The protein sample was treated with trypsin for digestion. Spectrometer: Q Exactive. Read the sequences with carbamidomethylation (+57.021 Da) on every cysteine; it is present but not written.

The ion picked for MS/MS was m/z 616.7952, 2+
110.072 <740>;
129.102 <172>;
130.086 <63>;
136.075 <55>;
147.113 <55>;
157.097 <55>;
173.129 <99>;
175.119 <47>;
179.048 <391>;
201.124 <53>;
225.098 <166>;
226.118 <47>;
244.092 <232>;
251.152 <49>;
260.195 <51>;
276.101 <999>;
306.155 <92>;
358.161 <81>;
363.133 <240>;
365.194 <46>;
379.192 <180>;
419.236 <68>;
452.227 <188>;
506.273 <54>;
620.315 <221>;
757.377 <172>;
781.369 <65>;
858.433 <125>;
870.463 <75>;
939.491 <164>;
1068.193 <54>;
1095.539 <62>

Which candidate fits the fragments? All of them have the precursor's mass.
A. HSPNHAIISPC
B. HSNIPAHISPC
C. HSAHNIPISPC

Choose B, HSNIPAHISPC. Matched fragment ions of the b and y series: 8 for A, 11 for B and 8 for C.

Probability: 99%
Annotated peaks: 110.07 Imm-H, 173.13 internal IS-CO, 179.05 y1, 201.12 internal IS, 225.10 b2, 251.15 internal HI, 276.10 y2, 306.16 internal PAH, 363.13 y3, 379.19 b7^2, 452.23 b4, 506.27 internal PAHIS, 620.32 b6, 757.38 b7, 781.37 y7, 870.46 b8, 939.49 b9-H2O, 1095.54 y10